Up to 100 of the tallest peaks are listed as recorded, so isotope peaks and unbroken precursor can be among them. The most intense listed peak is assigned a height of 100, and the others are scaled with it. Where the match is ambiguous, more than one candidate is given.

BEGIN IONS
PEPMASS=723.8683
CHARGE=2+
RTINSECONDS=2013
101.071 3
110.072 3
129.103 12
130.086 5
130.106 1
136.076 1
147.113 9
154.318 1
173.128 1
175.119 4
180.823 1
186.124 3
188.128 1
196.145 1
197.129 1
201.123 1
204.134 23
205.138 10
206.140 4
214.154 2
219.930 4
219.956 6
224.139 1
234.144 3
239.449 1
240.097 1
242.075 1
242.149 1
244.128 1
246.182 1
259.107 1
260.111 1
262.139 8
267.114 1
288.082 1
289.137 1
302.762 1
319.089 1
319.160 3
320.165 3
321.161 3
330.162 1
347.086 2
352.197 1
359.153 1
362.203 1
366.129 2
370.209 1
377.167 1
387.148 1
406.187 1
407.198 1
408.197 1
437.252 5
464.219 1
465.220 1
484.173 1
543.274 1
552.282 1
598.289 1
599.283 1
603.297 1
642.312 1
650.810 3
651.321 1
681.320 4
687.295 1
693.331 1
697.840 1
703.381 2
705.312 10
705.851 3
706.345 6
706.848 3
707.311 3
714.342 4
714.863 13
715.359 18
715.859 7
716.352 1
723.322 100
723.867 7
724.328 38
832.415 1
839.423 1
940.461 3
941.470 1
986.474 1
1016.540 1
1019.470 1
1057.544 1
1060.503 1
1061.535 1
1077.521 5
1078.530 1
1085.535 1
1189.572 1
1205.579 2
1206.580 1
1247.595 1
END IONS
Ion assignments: p-NH3²⁺ 715.359, p-H2O²⁺ 714.863, y1-H2O 129.103, y1 147.113, p²⁺ 723.867, p-NH3²⁺ isotope 715.859, y9 1077.521, y1-NH3 130.086, y2 234.144, y8 940.461, b11²⁺ 650.810, immonium H 110.072, a1 101.071, a2 214.154, b6-H2O 703.381, y10 1205.579, y10²⁺ 603.297, y7 839.423, b2-H2O 224.139, y9 isotope 1078.530, b9 1085.535, y1-H2O isotope 130.106, b10-H2O²⁺ 598.289, y11-NH3²⁺ 651.321, b11-NH3²⁺ 642.312, b3 370.209, b3-H2O 352.197, y3 362.203, a9 1057.544, y8 isotope 941.470, y10 isotope 1206.580, b2 242.149, y9-NH3 1060.503, b9²⁺ 543.274, b8 986.474
ID: QLQHTLNEVQSK and a sodium ion in place of a proton (+21.982 Da), position not fixed by the fragments - 90%
Observed mass: 1445.722 Da

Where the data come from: Sample species: Drosophila melanogaster. Recorded for this sample: material: flight muscle. The protease used was trypsin. Instrument: Q Exactive HF, HCD.